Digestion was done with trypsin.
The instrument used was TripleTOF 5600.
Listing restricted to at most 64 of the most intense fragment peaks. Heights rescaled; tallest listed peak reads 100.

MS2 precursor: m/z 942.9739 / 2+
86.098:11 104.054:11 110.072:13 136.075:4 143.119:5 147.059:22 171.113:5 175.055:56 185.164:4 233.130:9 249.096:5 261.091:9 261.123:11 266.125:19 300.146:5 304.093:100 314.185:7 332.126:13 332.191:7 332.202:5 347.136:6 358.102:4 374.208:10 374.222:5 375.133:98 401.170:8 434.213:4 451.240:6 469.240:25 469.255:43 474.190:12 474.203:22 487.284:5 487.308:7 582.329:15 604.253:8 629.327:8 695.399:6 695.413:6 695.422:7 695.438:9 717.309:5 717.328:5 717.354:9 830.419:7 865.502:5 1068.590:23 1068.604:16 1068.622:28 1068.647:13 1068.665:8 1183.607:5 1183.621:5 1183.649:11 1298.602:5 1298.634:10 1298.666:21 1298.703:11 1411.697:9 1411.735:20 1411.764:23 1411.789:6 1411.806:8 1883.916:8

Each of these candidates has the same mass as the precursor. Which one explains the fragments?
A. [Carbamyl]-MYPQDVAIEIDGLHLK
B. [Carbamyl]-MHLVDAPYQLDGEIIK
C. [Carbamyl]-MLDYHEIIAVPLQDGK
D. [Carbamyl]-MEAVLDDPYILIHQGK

The answer is [Carbamyl]-MEAVLDDPYILIHQGK, option D.

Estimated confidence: 90%
Fragment matches:
332.191: y3
469.255: y4
582.329: y5
695.422: y6
1068.622: y9
1183.649: y10
1298.666: y11
1411.764: y12
175.055: b1
304.093: b2
375.133: b3
474.203: b4
314.185: y3-18
451.240: y4-18
147.059: a1
347.136: a3
143.119: int(AV-28)
171.113: int(AV)
233.130: int(PY-28)
261.123: int(PY)
266.125: int(HQ)
374.208: int(PYI)
86.098: immonium L/I
104.054: immonium M
110.072: immonium H
136.075: immonium Y